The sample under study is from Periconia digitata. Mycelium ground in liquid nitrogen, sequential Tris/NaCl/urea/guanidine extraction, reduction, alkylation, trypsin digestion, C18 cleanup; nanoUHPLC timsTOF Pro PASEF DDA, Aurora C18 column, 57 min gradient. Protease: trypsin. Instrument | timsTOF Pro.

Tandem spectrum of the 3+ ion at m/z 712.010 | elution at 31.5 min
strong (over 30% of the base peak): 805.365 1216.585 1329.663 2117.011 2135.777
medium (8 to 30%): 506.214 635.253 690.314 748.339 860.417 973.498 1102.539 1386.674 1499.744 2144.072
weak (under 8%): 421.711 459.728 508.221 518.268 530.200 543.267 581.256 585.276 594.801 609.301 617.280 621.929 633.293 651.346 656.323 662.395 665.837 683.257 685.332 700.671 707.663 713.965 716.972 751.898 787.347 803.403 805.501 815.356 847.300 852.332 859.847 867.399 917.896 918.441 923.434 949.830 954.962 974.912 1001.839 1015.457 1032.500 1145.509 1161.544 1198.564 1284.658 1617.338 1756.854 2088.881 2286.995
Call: RPYTN[+0.9840]GLGLENIGLETDDR
Certainty: 0.99
Chemical formula: C90H144N26O34
Intensity explained: 66%
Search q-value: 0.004
Neutral mass: 2133.008 Da
Order not shown by the fragments: R1-T4, T16-R19
Peak annotations:
421.711,b(8)-H2O++
459.728,y(8)++
506.214,y(4)
518.268,b(4)
543.267,b(10)-NH3++
633.293,b(5)
635.253,y(5)
656.323,b(12)-H2O++
685.332,b(13)-NH3++
690.314,b(6)
748.339,y(6)
787.347,y(7)-H2O
803.403,b(7)
805.365,y(7)
860.417,b(8)
918.441,y(8)
973.498,b(9)
1015.457,y(9)-NH3
1032.500,y(9)
1102.539,b(10)
1161.544,y(10)
1198.564,b(11)-H2O
1216.585,b(11)
1329.663,b(12)
1386.674,b(13)